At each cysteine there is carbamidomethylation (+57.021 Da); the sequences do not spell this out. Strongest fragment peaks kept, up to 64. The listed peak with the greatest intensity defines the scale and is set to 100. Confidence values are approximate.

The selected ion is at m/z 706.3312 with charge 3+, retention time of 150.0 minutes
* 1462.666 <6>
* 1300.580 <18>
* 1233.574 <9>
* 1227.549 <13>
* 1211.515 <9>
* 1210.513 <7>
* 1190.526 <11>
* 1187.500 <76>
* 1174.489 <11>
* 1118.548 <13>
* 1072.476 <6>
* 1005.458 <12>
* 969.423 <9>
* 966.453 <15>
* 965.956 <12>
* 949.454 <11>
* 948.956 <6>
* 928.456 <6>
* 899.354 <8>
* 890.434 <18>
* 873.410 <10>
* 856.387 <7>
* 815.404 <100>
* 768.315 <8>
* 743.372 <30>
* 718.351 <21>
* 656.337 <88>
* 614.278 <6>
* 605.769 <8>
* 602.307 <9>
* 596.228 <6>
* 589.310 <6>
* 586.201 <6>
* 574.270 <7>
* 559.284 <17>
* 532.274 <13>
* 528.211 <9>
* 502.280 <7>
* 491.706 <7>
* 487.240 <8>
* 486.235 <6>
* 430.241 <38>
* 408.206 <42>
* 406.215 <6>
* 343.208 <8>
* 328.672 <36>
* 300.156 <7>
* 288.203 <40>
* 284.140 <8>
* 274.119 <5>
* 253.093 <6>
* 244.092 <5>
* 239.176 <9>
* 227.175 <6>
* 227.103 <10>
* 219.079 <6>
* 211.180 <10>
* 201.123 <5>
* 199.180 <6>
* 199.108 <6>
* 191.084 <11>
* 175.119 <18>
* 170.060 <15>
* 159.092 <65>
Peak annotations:
- imm. W, 159.092
- y1, 175.119
- int PE-CO, 199.108
- int PE, 227.103
- int DH, 253.093
- y6^2, 328.672
- y3, 343.208
- y4, 430.241
- b8-NH3^2, 491.706
- y5, 559.284
- b10^2, 614.278
- y6, 656.337
- y7, 743.372
- y15^2, 873.410
- y8, 890.434
- y17^2, 965.956
- y17^2 isotope, 966.453
- y9, 1005.458
- y10, 1118.548
- b10-NH3, 1210.513
- b10-NH3 isotope, 1211.515
- b10, 1227.549
- y11, 1233.574
Peptide: WGQFIDHDLDFSPESPAR [99%]
PTMs: none | Chemical formula: C96H133N25O30 | Precursor mass error: +3.2 ppm | Share of listed intensity explained: 44% | Bond coverage: 12 of 17 | Organism: Homo sapiens | Measured neutral mass: 2115.972 Da | Order not fixed by the main ion series: G2-Q3, F4-H7, P16-A17

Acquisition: Taxonomy: Homo sapiens. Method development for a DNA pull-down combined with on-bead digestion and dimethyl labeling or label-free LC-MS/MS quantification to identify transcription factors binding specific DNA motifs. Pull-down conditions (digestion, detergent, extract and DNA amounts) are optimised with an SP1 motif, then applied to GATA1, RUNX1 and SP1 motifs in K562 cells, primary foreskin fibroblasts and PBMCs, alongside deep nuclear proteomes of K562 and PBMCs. Recorded for this sample: material: peripheral blood mononuclear cell nuclear extract; treatment: none (nuclear proteome); extract: nuclear extract, FASP digest; method: label-free, SAX fractionation; fraction: SAX pH 3. Method used for fragmentation: HCD.